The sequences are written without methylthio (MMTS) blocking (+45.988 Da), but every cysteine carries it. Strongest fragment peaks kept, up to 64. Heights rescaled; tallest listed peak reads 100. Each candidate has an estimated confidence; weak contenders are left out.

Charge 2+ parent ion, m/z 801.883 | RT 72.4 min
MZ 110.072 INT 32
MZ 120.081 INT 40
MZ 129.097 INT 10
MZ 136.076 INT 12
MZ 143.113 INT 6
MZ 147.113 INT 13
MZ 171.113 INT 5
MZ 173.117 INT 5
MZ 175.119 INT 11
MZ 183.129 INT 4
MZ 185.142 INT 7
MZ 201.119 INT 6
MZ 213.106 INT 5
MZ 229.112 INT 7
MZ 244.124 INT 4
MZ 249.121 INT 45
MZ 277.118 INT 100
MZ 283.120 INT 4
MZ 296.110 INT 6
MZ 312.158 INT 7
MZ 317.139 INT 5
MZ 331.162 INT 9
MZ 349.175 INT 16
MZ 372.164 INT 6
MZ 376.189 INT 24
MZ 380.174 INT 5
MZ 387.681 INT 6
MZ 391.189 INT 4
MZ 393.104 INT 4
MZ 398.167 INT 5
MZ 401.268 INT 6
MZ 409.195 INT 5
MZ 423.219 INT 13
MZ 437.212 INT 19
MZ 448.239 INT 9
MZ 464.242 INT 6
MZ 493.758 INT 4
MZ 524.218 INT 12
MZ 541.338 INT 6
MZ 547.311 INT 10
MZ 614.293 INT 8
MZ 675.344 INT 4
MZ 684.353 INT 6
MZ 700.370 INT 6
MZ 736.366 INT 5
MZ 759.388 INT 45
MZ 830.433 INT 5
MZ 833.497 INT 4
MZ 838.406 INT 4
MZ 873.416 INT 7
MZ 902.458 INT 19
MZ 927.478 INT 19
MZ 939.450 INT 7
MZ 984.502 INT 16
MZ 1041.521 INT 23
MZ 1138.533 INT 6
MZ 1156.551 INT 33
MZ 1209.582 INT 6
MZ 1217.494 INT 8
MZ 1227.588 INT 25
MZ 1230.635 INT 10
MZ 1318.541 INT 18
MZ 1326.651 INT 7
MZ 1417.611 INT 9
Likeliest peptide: FEVAN[Deamidated]GGPAPDVVSDK (very high, 99%)
Calculated monoisotopic mass: 1601.7573 Da
Intensity explained: 60%
Bonds covered: 12 of 15
Observed mass: 1601.751 Da
Fragment ions:
147.11: y1+
349.18: y3+
448.24: y4+
547.31: y5+
759.39: y7+
830.43: y8+
927.48: y9+
464.24: y9++
984.50: y10+
1041.52: y11+
1156.55: y12+
1227.59: y13+
614.29: y13++
1326.65: y14+
277.12: b2+
376.19: b3+
331.16: y3-H2O+
1138.53: y12-H2O+
1209.58: y13-H2O+
249.12: a2+
171.11: VA internal
312.16: PDV internal
120.08: immonium F

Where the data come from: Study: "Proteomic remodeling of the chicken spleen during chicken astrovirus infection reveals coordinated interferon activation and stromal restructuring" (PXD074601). Taxonomy: Gallus gallus. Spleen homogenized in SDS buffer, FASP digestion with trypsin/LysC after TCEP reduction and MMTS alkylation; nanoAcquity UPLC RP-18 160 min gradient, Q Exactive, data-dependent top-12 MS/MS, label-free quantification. The sample: strain: specific-pathogen-free White Leghorn; material: spleen; time: 4 days post-infection. Digestion was done with trypsin. The mass spectrometer used for acquisition was Q Exactive.